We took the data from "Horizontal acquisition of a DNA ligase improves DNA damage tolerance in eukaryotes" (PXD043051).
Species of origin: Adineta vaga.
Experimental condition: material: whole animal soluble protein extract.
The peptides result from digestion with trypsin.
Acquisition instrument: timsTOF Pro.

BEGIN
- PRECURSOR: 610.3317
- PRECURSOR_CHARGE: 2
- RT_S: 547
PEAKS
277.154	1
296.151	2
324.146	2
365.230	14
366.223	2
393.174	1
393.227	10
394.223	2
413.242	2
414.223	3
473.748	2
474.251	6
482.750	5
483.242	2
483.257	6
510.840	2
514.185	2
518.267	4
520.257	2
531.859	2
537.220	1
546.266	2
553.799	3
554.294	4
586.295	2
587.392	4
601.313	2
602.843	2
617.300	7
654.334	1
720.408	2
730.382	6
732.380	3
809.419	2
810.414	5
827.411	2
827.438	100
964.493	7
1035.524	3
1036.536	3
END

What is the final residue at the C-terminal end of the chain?
Arginine, i.e. R.

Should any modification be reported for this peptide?
No.

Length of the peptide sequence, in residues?
11 amino acid residues.

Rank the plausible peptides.
#1 IAAHPLAQNER [firm, 99%]

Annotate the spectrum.
546.266 → y4
617.300 → y5
730.382 → y6
827.438 → y7
414.223 → y7 2+
964.493 → y8
482.750 → y8 2+
1035.524 → y9
518.267 → y9 2+
553.799 → y10 2+
393.227 → b4
809.419 → y7-H2O
810.414 → y7-NH3
473.748 → y8-H2O 2+
365.230 → a4

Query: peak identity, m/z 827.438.
Assignment for m/z 827.438: y7, i.e. the last 7 residues (PLAQNER), charge 1+.

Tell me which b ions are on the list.
b4.

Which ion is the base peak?
m/z 827.438 is due to y7, that is, the last 7 residues (PLAQNER), charge 1+.